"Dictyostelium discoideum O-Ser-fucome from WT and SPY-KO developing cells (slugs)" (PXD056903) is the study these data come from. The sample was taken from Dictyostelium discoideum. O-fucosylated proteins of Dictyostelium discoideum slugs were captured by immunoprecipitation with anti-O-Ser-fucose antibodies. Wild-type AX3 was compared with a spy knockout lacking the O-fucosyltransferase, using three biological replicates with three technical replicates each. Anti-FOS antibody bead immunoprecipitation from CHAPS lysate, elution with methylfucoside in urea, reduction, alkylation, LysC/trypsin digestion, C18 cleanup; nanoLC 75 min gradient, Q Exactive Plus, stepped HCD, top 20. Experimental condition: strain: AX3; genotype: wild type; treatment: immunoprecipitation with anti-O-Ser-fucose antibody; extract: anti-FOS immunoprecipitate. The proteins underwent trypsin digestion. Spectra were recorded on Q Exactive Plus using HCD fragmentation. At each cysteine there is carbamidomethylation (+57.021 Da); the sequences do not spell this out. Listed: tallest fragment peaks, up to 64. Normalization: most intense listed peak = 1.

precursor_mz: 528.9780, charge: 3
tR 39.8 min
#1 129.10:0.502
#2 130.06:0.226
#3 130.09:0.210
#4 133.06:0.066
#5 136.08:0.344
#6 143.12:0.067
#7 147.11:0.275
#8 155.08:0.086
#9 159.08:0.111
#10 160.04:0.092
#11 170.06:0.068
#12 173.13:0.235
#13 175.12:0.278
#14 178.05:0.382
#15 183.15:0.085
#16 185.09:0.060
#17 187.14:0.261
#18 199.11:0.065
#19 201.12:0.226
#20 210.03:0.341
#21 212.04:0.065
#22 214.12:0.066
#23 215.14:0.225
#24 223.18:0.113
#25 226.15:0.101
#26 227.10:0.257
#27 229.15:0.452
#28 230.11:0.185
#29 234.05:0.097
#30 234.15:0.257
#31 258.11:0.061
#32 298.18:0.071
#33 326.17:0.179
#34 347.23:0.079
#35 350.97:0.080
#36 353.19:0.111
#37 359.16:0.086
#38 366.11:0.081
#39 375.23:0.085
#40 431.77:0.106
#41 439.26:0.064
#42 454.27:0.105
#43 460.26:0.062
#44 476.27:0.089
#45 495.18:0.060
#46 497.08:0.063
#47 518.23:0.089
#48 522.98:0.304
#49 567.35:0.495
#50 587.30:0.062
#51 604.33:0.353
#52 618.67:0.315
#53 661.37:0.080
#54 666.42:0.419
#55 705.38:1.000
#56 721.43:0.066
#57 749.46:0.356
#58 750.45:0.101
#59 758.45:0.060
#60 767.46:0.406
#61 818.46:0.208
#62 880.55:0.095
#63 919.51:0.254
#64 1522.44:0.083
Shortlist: {"KPEVLVTLTQELSK": "99%"}
Modifications: none
Monoisotopic mass: 1583.9134 Da
Mass error: -0.8 ppm
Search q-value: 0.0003
Protein match: 26S proteasome non-ATPase regulatory subunit 4 (psmD4, Q553E0)
Position in protein: 58-71
Organism: Dictyostelium discoideum
Residues the ladder does not order: K1-P2, E3-V4
Peaks accounted for:
- y6, 705.38
- y1-H2O, 129.10
- b5, 567.35
- b6, 666.42
- b7, 767.46
- b7-H2O, 749.46
- y5, 604.33
- precursor-H2O^3+, 522.98
- y1, 147.11
- int TL-CO, 187.14
- int PE, 227.10
- y2, 234.15
- y8, 919.51
- int VT-CO, 173.13
- int VT, 201.12
- int TL, 215.14
- y1-NH3, 130.09
- y7, 818.46
- int TQ, 230.11
- int PEV, 326.17
- y6^2+, 353.19
- b8-H2O^2+, 431.77
- b4, 454.27
- b2, 226.15
- b7-NH3, 750.45
- b8, 880.55
- y4, 476.27
- int TQE, 359.16
- b7-H2O^2+, 375.23
- y3, 347.23
- int PE-CO, 199.11
- int PEVL, 439.26
- y8^2+, 460.26
- y5-NH3, 587.30
- int QE, 258.11